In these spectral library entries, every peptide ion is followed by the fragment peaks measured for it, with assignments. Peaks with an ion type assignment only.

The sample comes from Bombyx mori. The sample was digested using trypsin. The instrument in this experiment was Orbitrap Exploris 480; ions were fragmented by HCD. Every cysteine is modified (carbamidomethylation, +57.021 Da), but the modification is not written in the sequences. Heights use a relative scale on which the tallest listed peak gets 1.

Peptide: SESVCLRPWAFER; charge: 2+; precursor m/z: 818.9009
158.093, 0.091 (y_1-NH3)
175.119, 1.000 (y_1)
189.088, 0.161 (a_2)
217.082, 0.279 (b_2)
286.104, 0.206 (b_3-H2O)
304.116, 0.270 (b_3)
385.175, 0.138 (b_4-H2O)
451.233, 0.099 (y_3)
609.302, 0.091 (y_9-NH3^2)
710.863, 0.579 (y_11^2)
805.402, 0.724 (y_6)
809.895, 0.223 (p-H2O^2)
810.393, 0.260 (p-NH3^2)
832.401, 0.262 (b_7)
944.479, 0.227 (y_7-NH3)
1057.559, 0.180 (y_8-NH3)
1186.572, 0.121 (b_10)
1217.592, 0.471 (y_9-NH3)
1316.660, 0.082 (y_10-NH3)
1333.639, 0.095 (b_11)
1403.698, 0.111 (y_11-NH3)
1434.685, 0.154 (a_12)
1462.682, 0.356 (b_12)
Reliability: firm

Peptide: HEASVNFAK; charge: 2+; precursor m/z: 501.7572
110.072, 1.000 (H immonium)
120.081, 0.223 (F immonium)
129.103, 0.413 (y_1-H2O)
130.087, 0.269 (y_1-NH3)
147.113, 0.422 (y_1)
218.150, 0.050 (y_2)
239.114, 0.144 (a_2)
267.109, 0.078 (b_2)
638.292, 0.103 (b_6)
736.402, 0.062 (y_7)
865.448, 0.078 (y_8)
Reliability: good

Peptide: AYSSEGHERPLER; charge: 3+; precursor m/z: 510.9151
175.120, 0.198 (y_1)
207.113, 0.509 (a_2)
223.108, 0.045 (YS-CO internal)
235.108, 0.091 (b_2)
251.102, 0.032 (YS internal)
497.266, 0.162 (y_8^2)
514.301, 0.053 (y_4)
561.786, 0.068 (y_9^2)
596.793, 0.032 (y_10-NH3^2)
605.304, 0.169 (y_10^2)
639.811, 0.058 (y_11-H2O^2)
640.311, 0.130 (y_11-NH3^2)
648.820, 1.000 (y_11^2)
721.352, 0.034 (y_12-H2O^2)
730.352, 0.120 (y_12^2)
Reliability: firm

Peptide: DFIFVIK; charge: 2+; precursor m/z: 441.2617
120.081, 0.292 (F immonium)
129.102, 0.112 (y_1-H2O)
130.086, 0.074 (y_1-NH3)
147.113, 0.218 (y_1)
219.150, 0.063 (FV-CO internal)
233.165, 0.100 (FI-CO internal)
235.108, 1.000 (a_2)
242.187, 0.033 (y_2-H2O)
245.092, 0.033 (b_2-H2O)
247.145, 0.118 (FV internal)
260.198, 0.299 (y_2)
261.161, 0.255 (FI internal)
263.103, 0.178 (b_2)
359.266, 0.105 (y_3)
360.228, 0.181 (IFV internal)
376.188, 0.038 (b_3)
506.335, 0.279 (y_4)
619.420, 0.246 (y_5)
Reliability: firm

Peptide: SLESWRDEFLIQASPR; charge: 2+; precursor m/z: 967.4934
173.129, 0.389 (a_2)
175.119, 1.000 (y_1)
201.124, 0.316 (b_2)
255.146, 0.589 (y_2-NH3)
272.173, 0.279 (y_2)
558.299, 0.291 (y_5)
759.393, 0.343 (b_6)
802.917, 0.721 (y_13^2)
822.898, 0.487 (b_14-H2O^2)
874.405, 0.359 (b_7)
931.551, 0.300 (y_8)
958.495, 0.645 (p-H2O^2)
1060.586, 0.403 (y_9)
1175.612, 0.376 (y_10)
1263.623, 0.342 (b_10)
1314.677, 0.219 (y_11-NH3)
1376.698, 0.477 (b_11)
1377.696, 0.537 (b_11 iso1)
Reliability: firm